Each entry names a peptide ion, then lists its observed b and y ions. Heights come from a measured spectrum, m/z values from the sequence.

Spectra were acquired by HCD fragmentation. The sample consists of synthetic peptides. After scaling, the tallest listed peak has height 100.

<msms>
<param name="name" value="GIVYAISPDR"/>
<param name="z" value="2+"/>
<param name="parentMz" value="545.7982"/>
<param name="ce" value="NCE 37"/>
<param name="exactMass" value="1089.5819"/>
<mz_array>171.113 175.119 270.181 290.146 387.199 433.245 474.231 504.282 587.315 658.352 821.415 920.484</mz_array>
<intensity_array>69 52 31 2 23 2 61 2 71 100 95 21</intensity_array>
<assignment>"b2" "y1" "b3" "y2" "y3" "b4" "y4" "b5" "y5" "y6" "y7" "y8"</assignment>
</msms>

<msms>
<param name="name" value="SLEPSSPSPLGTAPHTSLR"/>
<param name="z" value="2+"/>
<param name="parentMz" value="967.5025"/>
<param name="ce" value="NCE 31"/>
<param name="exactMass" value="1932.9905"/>
<mz_array>175.119 201.123 330.166 375.235 476.283 575.322 601.283 667.365 710.394 710.881 781.432 802.923 882.479 939.501 1149.637 1236.670 1333.722 1420.754 1507.786 1604.839</mz_array>
<intensity_array>7 17 7 4 5 23 33 23 47 12 16 81 7 30 60 14 100 7 5 23</intensity_array>
<assignment>"y1" "b2" "b3" "y3" "y4" "y11^2" "b6" "y13^2" "y6" "y14^2" "y7" "y16^2" "y8" "y9" "y11" "y12" "y13" "y14" "y15" "y16"</assignment>
</msms>

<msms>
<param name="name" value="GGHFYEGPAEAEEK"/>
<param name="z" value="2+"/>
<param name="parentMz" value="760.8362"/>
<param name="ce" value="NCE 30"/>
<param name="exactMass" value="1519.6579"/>
<mz_array>147.113 252.109 276.155 387.187 399.178 405.198 423.182 458.701 476.235 523.222 558.741 562.241 605.278 623.262 635.285 676.315 691.283 703.815 732.326 748.305 773.368 830.389 916.395 959.432 1045.437 1116.474 1122.495 1245.517 1269.563 1374.560</mz_array>
<intensity_array>13 100 21 8 57 8 1 2 24 8 4 29 9 3 2 2 34 46 5 12 19 54 6 36 12 8 61 11 42 7</intensity_array>
<assignment>"y1" "b3" "y2" "y7^2" "b4" "y3" "b8^2" "b9^2" "y4" "b10^2" "b11^2" "b5" "y5" "b12^2" "y11^2" "y6" "b6" "y12^2" "y13^2" "b7" "y7" "y8" "b9" "y9" "b10" "b11" "y10" "b12" "y11" "b13"</assignment>
</msms>

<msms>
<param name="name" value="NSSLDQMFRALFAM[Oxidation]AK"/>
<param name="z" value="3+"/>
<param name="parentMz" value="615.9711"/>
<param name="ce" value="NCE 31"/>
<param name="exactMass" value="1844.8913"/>
<mz_array>147.113 202.082 218.150 289.114 365.185 436.222 462.260 535.794 583.291 601.315 665.344 696.375 722.857 767.412 779.399 822.915 866.431</mz_array>
<intensity_array>18 46 17 3 8 7 4 18 24 19 52 6 100 15 70 98 29</intensity_array>
<assignment>"y1" "b2" "y2" "b3" "y3" "y4" "y8^2" "y9^2" "y5" "y10^2" "y11^2" "y6" "y12^2" "y7" "y13^2" "y14^2" "y15^2"</assignment>
</msms>

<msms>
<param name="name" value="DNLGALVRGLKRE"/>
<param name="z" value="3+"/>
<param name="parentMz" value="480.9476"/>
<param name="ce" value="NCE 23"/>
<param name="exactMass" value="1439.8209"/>
<mz_array>148.060 230.077 343.161 379.735 400.183 429.269 432.257 471.220 485.811 521.330 549.841 602.362 606.383 663.404</mz_array>
<intensity_array>1 33 7 1 1 3 1 1 11 13 100 1 46 1</intensity_array>
<assignment>"y1" "b2" "b3" "y6^2" "b4" "y7^2" "y3" "b5" "y8^2" "y9^2" "y10^2" "y5" "y11^2" "y12^2"</assignment>
</msms>

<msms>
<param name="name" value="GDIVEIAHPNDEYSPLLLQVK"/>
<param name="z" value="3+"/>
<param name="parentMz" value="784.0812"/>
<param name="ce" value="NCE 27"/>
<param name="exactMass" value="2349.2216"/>
<mz_array>147.113 246.181 286.140 374.240 385.208 405.776 449.292 487.324 514.251 600.408 645.802 713.492 727.333 758.406 770.849 810.545 826.936 835.431 862.454 897.577 918.996 983.518 1033.052 1060.640 1290.596 1453.659 1515.805 1540.691</mz_array>
<intensity_array>14 12 92 13 11 62 12 20 18 15 19 13 9 23 9 77 15 18 31 34 33 100 33 18 15 6 20 9</intensity_array>
<assignment>"y1" "y2" "b3" "y3" "b4" "y7^2" "y8^2" "y4" "b5" "y5" "b12^2" "y6" "b13^2" "y13^2" "b14^2" "y7" "y14^2" "b8" "y15^2" "y8" "y16^2" "y17^2" "y18^2" "y9" "b12" "b13" "y13" "b14"</assignment>
</msms>

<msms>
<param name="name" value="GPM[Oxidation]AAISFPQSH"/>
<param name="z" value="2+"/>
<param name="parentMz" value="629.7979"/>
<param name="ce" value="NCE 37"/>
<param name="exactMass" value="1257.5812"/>
<mz_array>155.081 156.077 243.109 302.117 371.167 373.154 444.191 468.220 557.275 615.289 702.321 815.405 886.442 957.479 1104.514</mz_array>
<intensity_array>8 27 51 17 5 13 13 100 2 14 13 8 5 5 1</intensity_array>
<assignment>"b2" "y1" "y2" "b3" "y3" "b4" "b5" "y4" "b6" "y5" "y6" "y7" "y8" "y9" "y10"</assignment>
</msms>

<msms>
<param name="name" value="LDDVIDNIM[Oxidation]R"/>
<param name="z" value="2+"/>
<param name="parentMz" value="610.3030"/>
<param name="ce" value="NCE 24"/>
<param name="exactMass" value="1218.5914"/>
<mz_array>175.119 229.118 322.154 344.145 389.200 435.238 438.734 443.214 496.247 549.281 553.761 556.298 664.308 671.325 777.392 785.368 876.461 898.452 991.488 1045.487 1106.515</mz_array>
<intensity_array>6 23 8 62 4 6 1 49 3 17 2 11 78 4 100 2 14 1 29 1 12</intensity_array>
<assignment>"y1" "b2" "y2" "b3" "y6^2" "y3" "y7^2" "b4" "y8^2" "y4" "y9^2" "b5" "y5" "b6" "y6" "b7" "y7" "b8" "y8" "b9" "y9"</assignment>
</msms>

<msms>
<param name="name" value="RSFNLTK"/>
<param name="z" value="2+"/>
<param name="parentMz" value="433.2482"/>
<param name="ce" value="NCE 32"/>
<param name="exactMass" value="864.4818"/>
<mz_array>147.113 244.140 248.160 253.130 309.672 360.195 361.245 391.209 475.287 505.252 618.336 622.356 709.388 719.383</mz_array>
<intensity_array>39 2 29 8 1 6 3 15 1 100 61 1 2 24</intensity_array>
<assignment>"y1" "b2" "y2" "b4^2" "b5^2" "b6^2" "y3" "b3" "y4" "b4" "b5" "y5" "y6" "b6"</assignment>
</msms>

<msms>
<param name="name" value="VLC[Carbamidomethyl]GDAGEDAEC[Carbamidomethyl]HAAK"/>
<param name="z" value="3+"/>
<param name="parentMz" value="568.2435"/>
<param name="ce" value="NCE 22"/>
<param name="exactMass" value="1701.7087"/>
<mz_array>147.113 213.160 218.150 289.187 293.642 373.190 393.682 426.246 430.212 451.195 515.717 544.227 545.239 579.746 586.277 616.276 637.259 665.770 715.319 745.785 778.809 786.356 802.327 802.340 901.383 917.367 1030.426 1087.447 1158.484 1330.533</mz_array>
<intensity_array>1 14 1 1 1 4 1 1 1 1 1 2 1 3 1 1 2 22 1 100 1 1 11 11 1 1 1 1 1 1</intensity_array>
<assignment>"y1" "b2" "y2" "y3" "y5^2" "b3" "y7^2" "y4" "b4" "y8^2" "y9^2" "y10^2" "b5" "y11^2" "y5" "b6" "y12^2" "y13^2" "y6" "y14^2" "b15^2" "y7" "y15^2" "b8" "y8" "b9" "y9" "y10" "y11" "y13"</assignment>
</msms>

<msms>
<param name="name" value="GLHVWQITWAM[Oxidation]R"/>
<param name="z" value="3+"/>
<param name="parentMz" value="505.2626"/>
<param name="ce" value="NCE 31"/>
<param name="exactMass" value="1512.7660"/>
<mz_array>171.113 175.119 197.099 290.139 297.163 308.172 322.154 340.663 361.193 393.191 407.240 417.735 468.259 579.271 593.319 680.318 721.378 793.403 834.462 935.510</mz_array>
<intensity_array>2 14 1 4 10 41 10 8 14 65 46 2 12 100 25 95 80 14 18 4</intensity_array>
<assignment>"b2" "y1" "y3^2" "y4^2" "b5^2" "b3" "y2" "y5^2" "b6^2" "y3" "b4" "b7^2" "b8^2" "y4" "b5" "y5" "b6" "y6" "b7" "b8"</assignment>
</msms>

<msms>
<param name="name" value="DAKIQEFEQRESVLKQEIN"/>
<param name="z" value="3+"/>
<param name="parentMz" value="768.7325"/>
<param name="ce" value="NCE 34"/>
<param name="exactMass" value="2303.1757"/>
<mz_array>133.061 187.071 246.145 315.166 316.174 375.187 428.250 503.246 556.309 623.315 631.341 672.367 731.352 736.889 780.886 810.423 832.420 837.428 843.493 874.944 901.476 938.974 961.463 965.505 995.516 1030.026 1059.563 1059.568</mz_array>
<intensity_array>70 16 38 58 6 4 100 13 13 6 19 12 25 7 31 9 3 25 4 11 10 20 3 5 18 7 4 4</intensity_array>
<assignment>"y1" "b2" "y2" "b3" "y5^2" "y3" "b4" "y4" "b5" "b10^2" "y5" "y11^2" "b12^2" "y12^2" "b13^2" "y13^2" "b7" "b14^2" "y7" "y14^2" "b15^2" "y15^2" "b8" "b16^2" "y16^2" "b17^2" "y17^2" "y9"</assignment>
</msms>